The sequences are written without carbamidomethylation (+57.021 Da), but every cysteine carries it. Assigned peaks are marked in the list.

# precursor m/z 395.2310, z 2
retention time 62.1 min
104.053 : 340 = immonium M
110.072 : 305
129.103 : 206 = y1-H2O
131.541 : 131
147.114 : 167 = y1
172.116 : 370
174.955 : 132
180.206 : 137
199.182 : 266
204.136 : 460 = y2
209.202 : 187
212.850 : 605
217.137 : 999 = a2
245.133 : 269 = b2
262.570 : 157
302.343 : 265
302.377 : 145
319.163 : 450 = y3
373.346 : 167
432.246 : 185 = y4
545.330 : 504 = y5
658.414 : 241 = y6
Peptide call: MLIIN[Deamidated]GK
Confidence: almost certain
Modifications: deamidation on N5
Chemical formula: C35H64N8O10S
Error: +1.1 ppm
Intensity explained: 57%
Backbone bonds with an ion: 6 of 6
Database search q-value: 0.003
Protein match: Protein CWH43 (CWH43, P25618)
Position in protein: 1-7
Measured neutral mass: 788.447 Da

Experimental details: The sample originates from Saccharomyces cerevisiae. Complexome profiling of yeast mitochondria: digitonin-solubilised mitochondrial protein assemblies were separated by blue native gel electrophoresis, the gel lane was cryo-sliced into 0.3 mm slices and each slice was analysed by quantitative LC-MS to build abundance-mass profiles for the mitochondrial proteome. The profiles were used to find assemblies and quality-control factors at the protein import gate. Experimental condition: material: isolated mitochondria; extract: digitonin-solubilised protein complexes, blue native gel slice; fraction: gel slice 113. The proteins had been digested by trypsin. Acquired on Orbitrap Exploris 480.